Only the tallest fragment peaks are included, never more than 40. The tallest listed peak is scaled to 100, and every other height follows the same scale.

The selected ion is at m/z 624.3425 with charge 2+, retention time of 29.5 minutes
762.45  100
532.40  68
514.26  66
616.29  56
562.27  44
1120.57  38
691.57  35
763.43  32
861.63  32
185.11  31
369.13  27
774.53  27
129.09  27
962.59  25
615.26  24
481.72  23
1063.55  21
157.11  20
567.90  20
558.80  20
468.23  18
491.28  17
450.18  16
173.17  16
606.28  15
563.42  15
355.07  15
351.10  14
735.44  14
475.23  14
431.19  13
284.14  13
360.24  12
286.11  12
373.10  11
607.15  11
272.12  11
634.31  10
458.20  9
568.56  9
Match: IATTVAEAMGRK
How sure: 99%
Modifications: none
Theoretical neutral mass: 1246.6704 Da
Precursor error: +0.1 ppm
Matched intensity: 69%
Bond coverage: 9 of 11
Precursor neutral mass: 1246.670 Da
Order taken from the database: G10-K12
Fragment annotation: y3 360.24, y4 491.28, y5 562.27, y6 691.57, y7 762.45, y8 861.63, y8^2 431.19, y9 962.59, y9^2 481.72, y10 1063.55, y10^2 532.40, y11^2 567.90, b2 185.11, b3 286.11, y1-18 129.09, y11-18^2 558.80, b4-18 369.13, b5-18 468.23, a2 157.11, prec-18^2 615.26, prec-17^2 616.29, y5 iso1 563.42, y7 iso1 763.43

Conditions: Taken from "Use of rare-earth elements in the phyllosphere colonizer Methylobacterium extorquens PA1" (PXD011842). Species sampled: Methylorubrum extorquens PA1. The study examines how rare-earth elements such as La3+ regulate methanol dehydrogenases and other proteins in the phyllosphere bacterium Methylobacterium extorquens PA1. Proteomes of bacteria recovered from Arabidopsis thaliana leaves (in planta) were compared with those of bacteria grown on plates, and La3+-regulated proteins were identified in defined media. Experimental condition: strain: PA1; material: bacterial cells. The proteins had been digested by trypsin. MS2 spectra: HCD, acquired on Orbitrap Fusion. Expect fragment mass errors of up to 0.5 m/z.